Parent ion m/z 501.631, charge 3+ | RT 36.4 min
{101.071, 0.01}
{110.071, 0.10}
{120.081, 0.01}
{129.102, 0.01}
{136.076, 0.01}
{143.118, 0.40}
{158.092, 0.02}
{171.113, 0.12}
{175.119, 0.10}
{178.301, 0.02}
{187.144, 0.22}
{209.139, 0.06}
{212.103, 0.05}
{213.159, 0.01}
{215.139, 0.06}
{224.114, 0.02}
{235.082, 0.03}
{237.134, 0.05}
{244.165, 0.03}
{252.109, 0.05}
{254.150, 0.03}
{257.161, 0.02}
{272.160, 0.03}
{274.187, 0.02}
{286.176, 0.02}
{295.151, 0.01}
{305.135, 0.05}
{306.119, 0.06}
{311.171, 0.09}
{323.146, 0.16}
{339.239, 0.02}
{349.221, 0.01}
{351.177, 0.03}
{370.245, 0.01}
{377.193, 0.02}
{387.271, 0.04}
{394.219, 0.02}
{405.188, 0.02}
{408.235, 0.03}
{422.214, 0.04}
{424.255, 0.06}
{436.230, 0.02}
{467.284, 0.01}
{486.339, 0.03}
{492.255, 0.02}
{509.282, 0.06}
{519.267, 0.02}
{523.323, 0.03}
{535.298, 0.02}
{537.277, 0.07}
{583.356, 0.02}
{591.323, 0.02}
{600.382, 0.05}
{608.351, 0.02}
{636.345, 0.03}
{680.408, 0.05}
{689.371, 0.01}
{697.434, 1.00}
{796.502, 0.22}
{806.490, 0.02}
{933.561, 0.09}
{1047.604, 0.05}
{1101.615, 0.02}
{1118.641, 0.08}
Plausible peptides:
  AVTIANHVPNVLVR, very strong
Calculated monoisotopic mass: 1501.8729 Da; Matched intensity: 87%; Backbone bonds with an ion: 12 of 13; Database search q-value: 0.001; Measured neutral mass: 1501.871 Da
Peak annotations: 110.07 = imm(H), 143.12 = a2, 158.09 = y1-NH3, 171.11 = b2, 175.12 = y1, 187.14 = internal-TI-CO, 209.14 = internal-HV-CO, 212.10 = internal-PN, 213.16 = internal-VL, 215.14 = internal-TI, 224.11 = internal-NH-CO, 237.13 = internal-HV, 244.17 = a3, 252.11 = internal-NH, 254.15 = b3-H2O, 257.16 = y2-NH3, 272.16 = b3, 274.19 = y2, 286.18 = internal-TIA, 311.17 = internal-VPN, 323.15 = internal-ANH, 349.22 = y6(2+), 351.18 = internal-NHV, 370.25 = y3-NH3, 387.27 = y3, 422.21 = internal-ANHV, 424.26 = internal-PNVL, 436.23 = internal-IANH, 467.28 = y8(2+), 486.34 = y4, 509.28 = b10(2+), 523.32 = internal-PNVLV, 583.36 = y5-NH3, 600.38 = y5, 680.41 = y6-NH3, 689.37 = b7-H2O, 697.43 = y6, 796.50 = y7, 933.56 = y8, 1047.60 = y9, 1101.62 = y10-NH3, 1118.64 = y10

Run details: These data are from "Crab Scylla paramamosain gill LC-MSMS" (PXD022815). Sample from Scylla paramamosain. Cleaved with trypsin. Fragmentation: HCD; instrument: Orbitrap Fusion Lumos.